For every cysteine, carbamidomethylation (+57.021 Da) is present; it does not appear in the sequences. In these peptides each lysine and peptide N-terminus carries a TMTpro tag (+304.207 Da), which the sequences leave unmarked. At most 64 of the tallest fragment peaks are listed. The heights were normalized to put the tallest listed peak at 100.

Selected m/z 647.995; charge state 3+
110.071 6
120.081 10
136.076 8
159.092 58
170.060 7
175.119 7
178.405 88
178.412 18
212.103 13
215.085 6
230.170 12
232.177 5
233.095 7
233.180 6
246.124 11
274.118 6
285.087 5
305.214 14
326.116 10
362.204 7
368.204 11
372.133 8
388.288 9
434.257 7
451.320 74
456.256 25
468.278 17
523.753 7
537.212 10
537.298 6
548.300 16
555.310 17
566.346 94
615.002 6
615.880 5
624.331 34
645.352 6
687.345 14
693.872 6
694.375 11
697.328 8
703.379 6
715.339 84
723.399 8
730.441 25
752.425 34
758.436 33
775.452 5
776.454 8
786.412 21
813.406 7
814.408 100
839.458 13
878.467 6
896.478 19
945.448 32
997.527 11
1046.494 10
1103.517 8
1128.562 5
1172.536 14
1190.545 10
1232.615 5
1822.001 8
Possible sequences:
1. YSCVMTGSWDK [99%]
Chemical formula: C73[13C]14H134N16[15N]4O25S2
Theoretical neutral mass: 1940.9622 Da
Share of listed intensity explained: 62%
Bonds covered: 10 of 10
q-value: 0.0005
Organism: Homo sapiens
Neutral mass: 1940.963 Da
Peptide ends: one end was not made by the enzyme
Order not shown by the fragments: none
Explained peaks: 136.08 Imm-Y; 159.09 Imm-W; 215.09 internal MT-H2O; 233.10 internal MT; 246.12 internal SW-CO; 274.12 internal SW; 305.21 tag ion; 368.20 y3-NH3^2; 451.32 y1; 468.28 b1; 537.30 b2-H2O; 555.31 b2; 566.35 y2; 687.35 a3; 697.33 b3-H2O; 715.34 b3; 752.43 y3; 786.41 a4; 814.41 b4; 839.46 y4; 878.47 y5-H2O; 896.48 y5; 945.45 b5; 997.53 y6; 1046.49 b6; 1103.52 b7; 1128.56 y7; 1172.54 b8-H2O; 1190.55 b8

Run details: Derived from Homo sapiens. The protease here was trypsin. These are HCD spectra acquired on Orbitrap Fusion Lumos.